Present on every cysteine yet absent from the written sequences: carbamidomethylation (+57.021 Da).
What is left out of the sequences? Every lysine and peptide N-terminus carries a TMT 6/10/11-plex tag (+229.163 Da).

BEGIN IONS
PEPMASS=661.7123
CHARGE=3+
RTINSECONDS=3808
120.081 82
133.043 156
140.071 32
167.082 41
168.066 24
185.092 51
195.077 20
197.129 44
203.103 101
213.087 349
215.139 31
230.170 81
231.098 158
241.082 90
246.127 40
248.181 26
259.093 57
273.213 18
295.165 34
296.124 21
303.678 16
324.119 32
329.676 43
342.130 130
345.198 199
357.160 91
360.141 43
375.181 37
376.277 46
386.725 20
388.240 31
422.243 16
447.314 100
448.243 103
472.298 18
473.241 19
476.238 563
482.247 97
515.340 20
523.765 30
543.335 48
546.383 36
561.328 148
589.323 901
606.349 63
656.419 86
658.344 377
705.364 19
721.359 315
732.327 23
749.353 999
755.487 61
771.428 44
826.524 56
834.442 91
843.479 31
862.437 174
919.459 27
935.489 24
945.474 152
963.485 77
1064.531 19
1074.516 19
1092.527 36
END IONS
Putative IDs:
#1 IEAIVAFSDDFVAK [good]
Mods: only the fixed ones; Molecular formula: C87[13C]8H149N17[15N]2O26; Theoretical neutral mass: 1982.1130 Da; Share of listed intensity explained: 9%; Cleavages seen: 8 of 13; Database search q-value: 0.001; From protein: Ryanodine receptor 2 (Ryr2, B0LPN4); Protein positions: 1914-1927; Protein's organism: Rattus norvegicus; Order not shown by the fragments: I1-E2, F7-F11
Fragment annotation: 376.277 = y1, 447.314 = y2, 546.383 = y3, 472.298 = b2, 543.335 = b3, 656.419 = b4, 755.487 = b5, 826.524 = b6, 515.340 = a3, 120.081 = immonium F, 230.170 = tag ion

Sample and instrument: organism=Rattus norvegicus. Sample conditions: material: whole brain. Proteins were proteolysed with trypsin. Acquisition: HCD on Orbitrap Fusion.